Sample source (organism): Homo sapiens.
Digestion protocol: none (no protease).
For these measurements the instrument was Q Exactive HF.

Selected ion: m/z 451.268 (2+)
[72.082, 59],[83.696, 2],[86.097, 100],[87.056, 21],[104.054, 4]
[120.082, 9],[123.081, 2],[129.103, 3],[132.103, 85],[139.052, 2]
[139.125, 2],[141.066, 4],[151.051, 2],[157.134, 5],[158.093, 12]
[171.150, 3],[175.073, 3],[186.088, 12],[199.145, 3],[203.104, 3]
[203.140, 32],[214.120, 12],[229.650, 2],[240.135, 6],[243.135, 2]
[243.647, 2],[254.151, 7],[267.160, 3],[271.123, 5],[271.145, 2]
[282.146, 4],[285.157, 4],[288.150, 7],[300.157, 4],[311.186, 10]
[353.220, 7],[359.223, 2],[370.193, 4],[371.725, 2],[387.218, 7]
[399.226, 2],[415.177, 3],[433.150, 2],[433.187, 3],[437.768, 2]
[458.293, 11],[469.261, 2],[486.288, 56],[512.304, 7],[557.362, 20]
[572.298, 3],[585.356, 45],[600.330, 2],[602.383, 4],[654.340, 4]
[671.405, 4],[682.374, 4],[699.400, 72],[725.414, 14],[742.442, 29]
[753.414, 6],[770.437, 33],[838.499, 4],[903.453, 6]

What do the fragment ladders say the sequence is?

The neutral mass calculated from the precursor m/z 451.268 and charge 2+ is 900.521 Da.

The b series is read from the N-terminus and starts from a proton (1.007):
b2 288.150: +287.143 = a gap that fits M + R, or T + W (order open)
b3 387.218: +99.068 = V
b4 486.288: +99.070 = V
b5 585.356: +99.068 = V
b6 699.400: +114.044 = N
b7 770.437: +71.037 = A
How far from the last b ion to MH+ minus water? 113.08 = L/I

That gives [287.143 Da]VVVNAL; these steps do not settle the rest. Any L could be I.

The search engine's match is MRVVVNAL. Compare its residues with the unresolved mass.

MR accounts for the 287.143 gap (calc. 287.142).
Total: 900.522 Da calculated, 900.521 Da from the precursor.

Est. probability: 0.99
Marked peaks: Imm-V 72.08; Imm-L/I 86.10; Imm-N 87.06; Imm-M 104.05; y1 132.10; internal NA-CO 158.09; internal VV-CO 171.15; internal NA 186.09; internal VV 199.15; y2 203.14; internal VN 214.12; b4^2+ 243.65; b2-NH3 271.12; internal VNA 285.16; b2 288.15; y3-NH3 300.16; a3 359.22; b3-NH3 370.19; b3 387.22; y4-NH3 399.23; a4 458.29; b4-NH3 469.26; b4 486.29; a5 557.36; b5 585.36; a6 671.41; b6-NH3 682.37; b6 699.40; a7 742.44; b7-NH3 753.41; b7 770.44